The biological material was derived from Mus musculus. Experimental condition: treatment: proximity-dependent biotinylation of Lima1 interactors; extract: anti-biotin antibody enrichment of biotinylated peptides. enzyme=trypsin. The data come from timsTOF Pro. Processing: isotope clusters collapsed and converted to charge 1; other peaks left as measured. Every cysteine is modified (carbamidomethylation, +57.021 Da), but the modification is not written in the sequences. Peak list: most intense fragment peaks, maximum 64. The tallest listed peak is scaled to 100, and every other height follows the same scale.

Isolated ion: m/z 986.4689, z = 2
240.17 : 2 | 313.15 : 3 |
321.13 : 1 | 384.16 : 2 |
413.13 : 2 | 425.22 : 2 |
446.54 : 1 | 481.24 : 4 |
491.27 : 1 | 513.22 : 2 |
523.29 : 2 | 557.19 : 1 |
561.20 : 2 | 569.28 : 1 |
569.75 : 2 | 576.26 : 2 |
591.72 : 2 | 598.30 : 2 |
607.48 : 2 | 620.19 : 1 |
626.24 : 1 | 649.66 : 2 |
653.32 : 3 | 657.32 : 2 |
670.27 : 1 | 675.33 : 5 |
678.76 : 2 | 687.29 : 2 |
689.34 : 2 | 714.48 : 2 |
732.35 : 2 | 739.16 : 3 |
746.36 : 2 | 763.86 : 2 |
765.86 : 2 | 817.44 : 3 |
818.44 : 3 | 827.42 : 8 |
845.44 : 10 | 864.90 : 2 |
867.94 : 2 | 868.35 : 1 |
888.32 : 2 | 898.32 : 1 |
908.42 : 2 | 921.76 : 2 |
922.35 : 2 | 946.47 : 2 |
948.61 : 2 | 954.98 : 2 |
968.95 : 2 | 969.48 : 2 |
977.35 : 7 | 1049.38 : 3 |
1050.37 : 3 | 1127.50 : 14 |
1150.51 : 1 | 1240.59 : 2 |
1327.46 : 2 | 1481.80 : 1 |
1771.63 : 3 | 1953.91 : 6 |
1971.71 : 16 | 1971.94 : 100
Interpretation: GVSVSSGTGLPDM[+15.9949]TGSVYNK
How sure: 90%
Monoisotopic mass: 1970.9255 Da
Precursor mass error: -1.2 ppm
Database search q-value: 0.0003
Protein match: Ubiquitin-associated protein 2 (Ubap2, Q91VX2)
Location: 1016-1035
Assigned peaks: {"parent": 1971.94, "y10": 1127.50, "b10": 845.44, "b10-H2O": 827.42, "b8": 675.33, "a10": 817.44, "a10 isotope": 818.44, "y4": 523.29, "y11": 1240.59, "b9": 732.35, "y17++": 864.90, "y18++": 908.42, "b8-H2O": 657.32}